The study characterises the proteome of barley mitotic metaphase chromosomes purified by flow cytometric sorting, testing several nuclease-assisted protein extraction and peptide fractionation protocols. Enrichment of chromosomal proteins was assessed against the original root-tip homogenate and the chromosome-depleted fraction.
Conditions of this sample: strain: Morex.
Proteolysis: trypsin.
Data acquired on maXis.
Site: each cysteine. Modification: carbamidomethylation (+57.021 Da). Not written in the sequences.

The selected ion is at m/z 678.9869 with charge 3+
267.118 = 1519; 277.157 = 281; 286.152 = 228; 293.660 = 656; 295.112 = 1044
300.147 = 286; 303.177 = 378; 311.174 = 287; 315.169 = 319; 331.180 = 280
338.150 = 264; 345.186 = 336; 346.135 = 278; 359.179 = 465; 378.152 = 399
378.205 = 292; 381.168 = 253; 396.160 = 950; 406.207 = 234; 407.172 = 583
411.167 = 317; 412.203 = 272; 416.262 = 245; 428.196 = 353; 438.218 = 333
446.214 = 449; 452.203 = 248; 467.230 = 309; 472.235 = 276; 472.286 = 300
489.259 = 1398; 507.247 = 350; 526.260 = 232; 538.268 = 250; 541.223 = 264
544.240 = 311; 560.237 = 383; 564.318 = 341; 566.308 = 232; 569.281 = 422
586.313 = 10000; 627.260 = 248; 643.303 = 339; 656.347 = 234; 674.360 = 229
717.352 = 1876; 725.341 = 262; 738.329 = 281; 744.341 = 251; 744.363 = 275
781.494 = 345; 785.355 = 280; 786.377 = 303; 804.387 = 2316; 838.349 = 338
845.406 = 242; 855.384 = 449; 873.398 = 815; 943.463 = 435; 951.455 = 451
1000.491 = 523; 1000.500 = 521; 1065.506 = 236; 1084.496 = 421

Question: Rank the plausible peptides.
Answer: VFCVHTEPNFSMPWQR (secure, 99%)

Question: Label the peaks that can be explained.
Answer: 303.177 -> y2 | 489.259 -> y3 | 586.313 -> y4 | 293.660 -> y4^2 | 717.352 -> y5 | 359.179 -> y5^2 | 804.387 -> y6 | 951.455 -> y7 | 1065.506 -> y8 | 407.172 -> b3 | 643.303 -> b5 | 744.341 -> b6 | 873.398 -> b7 | 1084.496 -> b9 | 286.152 -> y2-NH3 | 472.235 -> y3-NH3 | 569.281 -> y4-NH3 | 786.377 -> y6-H2O | 467.230 -> y7-H2O^2 | 855.384 -> b7-H2O | 428.196 -> b7-H2O^2 | 845.406 -> a7

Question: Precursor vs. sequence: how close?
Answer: Error in ppm: +7.3 (calculated m/z 678.9820).

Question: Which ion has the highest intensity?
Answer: At m/z 586.313 the ion is y4, which denotes the last 4 residues (PWQR), charge 1+.

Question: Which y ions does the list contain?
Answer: y2, y3, y4, y5, y6, y7 and y8.